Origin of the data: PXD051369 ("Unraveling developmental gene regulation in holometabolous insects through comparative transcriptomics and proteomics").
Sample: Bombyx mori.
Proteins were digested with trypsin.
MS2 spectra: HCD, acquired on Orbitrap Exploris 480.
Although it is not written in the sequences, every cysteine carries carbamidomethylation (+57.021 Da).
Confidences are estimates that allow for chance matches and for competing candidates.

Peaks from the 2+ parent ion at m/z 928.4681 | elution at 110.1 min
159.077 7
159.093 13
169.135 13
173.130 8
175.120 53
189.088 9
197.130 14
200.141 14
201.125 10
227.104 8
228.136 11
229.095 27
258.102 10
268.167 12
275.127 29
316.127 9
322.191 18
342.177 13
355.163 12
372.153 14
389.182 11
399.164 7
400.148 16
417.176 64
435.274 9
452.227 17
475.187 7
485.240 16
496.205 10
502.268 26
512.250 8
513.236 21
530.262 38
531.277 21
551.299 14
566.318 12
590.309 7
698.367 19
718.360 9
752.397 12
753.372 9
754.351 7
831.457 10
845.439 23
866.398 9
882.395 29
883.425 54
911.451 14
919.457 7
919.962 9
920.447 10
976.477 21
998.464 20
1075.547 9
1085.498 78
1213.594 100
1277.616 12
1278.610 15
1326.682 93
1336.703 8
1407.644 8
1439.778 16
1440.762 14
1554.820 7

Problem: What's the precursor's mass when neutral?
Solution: From (m/z − 1.00728) × 2 we get 1854.922 Da.

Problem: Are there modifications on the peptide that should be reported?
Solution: No reportable modification.

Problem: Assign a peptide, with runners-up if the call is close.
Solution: TSNNIIKSDMWMIFR
Conf.: 0.99

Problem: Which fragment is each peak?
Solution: 175.12 = y1, 322.19 = y2, 435.27 = y3, 566.32 = y4, 752.40 = y5, 998.46 = y7, 1085.50 = y8, 1213.59 = y9, 1326.68 = y10, 1439.78 = y11, 189.09 = b2, 417.18 = b4, 530.26 = b5, 399.16 = b4-H2O, 400.15 = b4-NH3, 512.25 = b5-H2O, 513.24 = b5-NH3, 389.18 = a4, 502.27 = a5, 919.46 = prec-H2O++, 919.96 = prec-NH3++, 200.14 = int NI-CO, 228.14 = int NI, 229.10 = int NN, 316.13 = int SNN, 342.18 = int NNI, 159.09 = imm. W

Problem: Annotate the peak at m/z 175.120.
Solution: The peak at m/z 175.120 comes from y1, that is, the last residue (R), charge 1+.